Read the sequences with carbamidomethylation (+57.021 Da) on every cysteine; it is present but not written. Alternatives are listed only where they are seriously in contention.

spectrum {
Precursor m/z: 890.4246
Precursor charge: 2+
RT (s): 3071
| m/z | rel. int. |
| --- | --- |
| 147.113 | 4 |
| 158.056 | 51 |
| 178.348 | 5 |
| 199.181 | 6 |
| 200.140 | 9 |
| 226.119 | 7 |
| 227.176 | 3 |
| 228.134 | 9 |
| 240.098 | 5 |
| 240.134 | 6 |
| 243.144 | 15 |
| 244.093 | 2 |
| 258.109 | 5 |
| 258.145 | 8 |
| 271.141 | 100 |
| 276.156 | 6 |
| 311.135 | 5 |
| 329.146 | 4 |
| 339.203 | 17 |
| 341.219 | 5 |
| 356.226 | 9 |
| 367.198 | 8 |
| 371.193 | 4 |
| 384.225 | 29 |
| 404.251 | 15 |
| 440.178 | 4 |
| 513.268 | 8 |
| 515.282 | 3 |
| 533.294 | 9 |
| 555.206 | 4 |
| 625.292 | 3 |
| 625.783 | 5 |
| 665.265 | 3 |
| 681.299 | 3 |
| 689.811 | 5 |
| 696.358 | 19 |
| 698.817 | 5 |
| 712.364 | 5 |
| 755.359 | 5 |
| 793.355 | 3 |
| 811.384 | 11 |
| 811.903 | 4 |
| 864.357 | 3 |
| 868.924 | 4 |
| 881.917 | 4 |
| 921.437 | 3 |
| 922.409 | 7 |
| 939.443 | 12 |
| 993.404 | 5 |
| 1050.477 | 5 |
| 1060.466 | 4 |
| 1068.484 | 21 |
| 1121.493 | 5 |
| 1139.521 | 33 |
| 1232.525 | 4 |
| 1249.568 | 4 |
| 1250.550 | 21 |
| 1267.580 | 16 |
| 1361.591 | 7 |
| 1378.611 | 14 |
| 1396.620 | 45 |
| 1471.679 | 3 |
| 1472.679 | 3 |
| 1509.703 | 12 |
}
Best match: [+43.0058]-NLIEQAEQDYEKEK
Est. probability: 0.90
Mods: carbamylation on the N-terminus
Elemental formula: C75H118N20O30
Share of listed intensity explained: 83%
Bonds covered: 13 of 13
Residues whose order the peaks leave open: none
Peak identities: 147.113 = y1 | 158.056 = b1 | 199.181 = int LI-28 | 227.176 = int LI | 240.098 = int EQ-18 | 243.144 = a2 | 244.093 = int QD | 258.109 = int EQ | 258.145 = y2-18 | 271.141 = b2 | 276.156 = y2 | 311.135 = int EQA-18 | 329.146 = int EQA | 356.226 = a3 | 367.198 = b3-17 | 371.193 = int IEQ | 384.225 = b3 | 404.251 = y3 | 513.268 = b4 | 515.282 = y4-18 | 533.294 = y4 | 625.292 = y10-18^2 | 625.783 = y10-17^2 | 689.811 = y11-18^2 | 696.358 = y5 | 698.817 = y11^2 | 712.364 = b6 | 755.359 = y12^2 | 811.384 = y6 | 811.903 = y13^2 | 881.917 = precursor-17^2 | 921.437 = y7-18 | 922.409 = y7-17 | 939.443 = y7 | 1050.477 = y8-18 | 1068.484 = y8 | 1139.521 = y9 | 1249.568 = y10-18 | 1250.550 = y10-17 | 1267.580 = y10 | 1378.611 = y11-18 | 1396.620 = y11 | 1509.703 = y12

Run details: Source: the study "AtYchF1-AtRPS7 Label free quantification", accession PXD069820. organism=Arabidopsis thaliana. Sample details: material: whole seedlings; time: 11 days old. Enzymatic digestion was performed using trypsin. The mass spectrometer used was Orbitrap Fusion Lumos, with HCD as the fragmentation method.